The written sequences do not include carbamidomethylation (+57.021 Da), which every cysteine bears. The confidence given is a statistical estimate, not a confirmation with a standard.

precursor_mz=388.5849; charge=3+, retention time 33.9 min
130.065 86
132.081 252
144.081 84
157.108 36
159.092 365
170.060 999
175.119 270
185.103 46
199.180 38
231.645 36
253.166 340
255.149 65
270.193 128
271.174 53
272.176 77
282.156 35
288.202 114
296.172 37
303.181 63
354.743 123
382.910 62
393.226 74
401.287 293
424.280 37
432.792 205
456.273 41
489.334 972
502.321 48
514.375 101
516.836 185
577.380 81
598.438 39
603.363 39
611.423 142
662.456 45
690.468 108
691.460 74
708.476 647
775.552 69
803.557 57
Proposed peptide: WIRPPLLIR (confidence 99%)
Modifications: none | Monoisotopic mass: 1162.7339 Da | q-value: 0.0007 | Observed mass: 1162.733 Da | Termini: one end was not made by the enzyme | Residues the ladder does not order: none
Assignments: y1-H2O = 157.11; imm(W) = 159.09; y1 = 175.12; y2-H2O = 270.19; y2-NH3 = 271.17; a2 = 272.18; y2 = 288.20; y6++ = 354.74; p-NH3+++ = 382.91; y3 = 401.29; y7-NH3++ = 424.28; y7++ = 432.79; b3 = 456.27; y8++ = 489.33; y4 = 514.38; y5 = 611.42; y6 = 708.48

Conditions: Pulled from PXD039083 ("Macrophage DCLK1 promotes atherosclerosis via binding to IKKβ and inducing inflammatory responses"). Biological source: Homo sapiens. Proteins were proteolysed with trypsin. Fragmentation was carried out by HCD, with Q Exactive Plus as the instrument.